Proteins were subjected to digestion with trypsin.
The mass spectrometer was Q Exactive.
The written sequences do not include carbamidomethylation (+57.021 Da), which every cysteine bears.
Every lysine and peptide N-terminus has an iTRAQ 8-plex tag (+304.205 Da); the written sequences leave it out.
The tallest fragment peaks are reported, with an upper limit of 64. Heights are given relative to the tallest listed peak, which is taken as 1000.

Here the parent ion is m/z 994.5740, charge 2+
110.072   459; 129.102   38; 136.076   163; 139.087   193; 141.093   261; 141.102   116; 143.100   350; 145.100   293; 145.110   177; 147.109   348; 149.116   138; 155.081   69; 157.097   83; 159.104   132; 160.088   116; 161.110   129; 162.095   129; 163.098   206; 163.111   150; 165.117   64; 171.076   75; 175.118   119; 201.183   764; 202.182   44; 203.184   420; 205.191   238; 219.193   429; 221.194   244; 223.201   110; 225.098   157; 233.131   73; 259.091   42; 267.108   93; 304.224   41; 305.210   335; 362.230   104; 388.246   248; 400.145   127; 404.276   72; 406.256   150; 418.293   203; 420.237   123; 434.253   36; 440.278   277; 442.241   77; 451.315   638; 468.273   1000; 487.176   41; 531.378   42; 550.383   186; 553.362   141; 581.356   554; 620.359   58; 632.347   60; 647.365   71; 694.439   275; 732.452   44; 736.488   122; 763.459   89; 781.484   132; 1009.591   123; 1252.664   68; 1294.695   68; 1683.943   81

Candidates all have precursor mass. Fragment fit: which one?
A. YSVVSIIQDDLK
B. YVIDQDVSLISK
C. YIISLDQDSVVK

Option C. Matched b and y ions by option: 2 for A, 2 for B and 7 for C.

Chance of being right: 0.99
Annotated peaks:
| m/z | ion |
|---|---|
| 451.315 | y1 |
| 550.383 | y2 |
| 736.488 | y4 |
| 468.273 | b1 |
| 581.356 | b2 |
| 694.439 | b3 |
| 1252.664 | b8 |
| 763.459 | b4-H2O |
| 440.278 | a1 |
| 553.362 | a2 |
| 136.076 | imm. Y |
| 305.210 | whole tag |